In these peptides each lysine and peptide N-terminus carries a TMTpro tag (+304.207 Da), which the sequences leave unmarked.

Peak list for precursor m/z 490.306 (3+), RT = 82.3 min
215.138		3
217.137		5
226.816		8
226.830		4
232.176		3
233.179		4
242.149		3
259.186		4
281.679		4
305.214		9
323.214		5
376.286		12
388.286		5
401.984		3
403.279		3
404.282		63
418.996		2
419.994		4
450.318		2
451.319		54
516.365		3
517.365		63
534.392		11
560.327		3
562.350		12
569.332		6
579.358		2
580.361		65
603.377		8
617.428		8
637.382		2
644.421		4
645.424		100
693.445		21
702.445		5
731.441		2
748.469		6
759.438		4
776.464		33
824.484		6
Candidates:
1. VLQMLEK | firm, 99%
Calculated monoisotopic mass: 1467.8980 Da
Matched intensity: 82%
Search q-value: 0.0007
Observed mass: 1467.896 Da
Residues whose order the peaks leave open: none
Interpreted peaks:
| m/z | ion |
|---|---|
| 242.149 | int. LQ |
| 281.679 | y2-H2O^2 |
| 305.214 | cleaved tag |
| 376.286 | a1 |
| 404.282 | b1 |
| 451.319 | y1 |
| 517.365 | b2 |
| 562.350 | y2-H2O |
| 580.361 | y2 |
| 617.428 | a3 |
| 645.424 | b3 |
| 693.445 | y3 |
| 748.469 | a4 |
| 759.438 | b4-NH3 |
| 776.464 | b4 |
| 824.484 | y4 |

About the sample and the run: The sample was digested using trypsin. Data acquired on Orbitrap Fusion Lumos.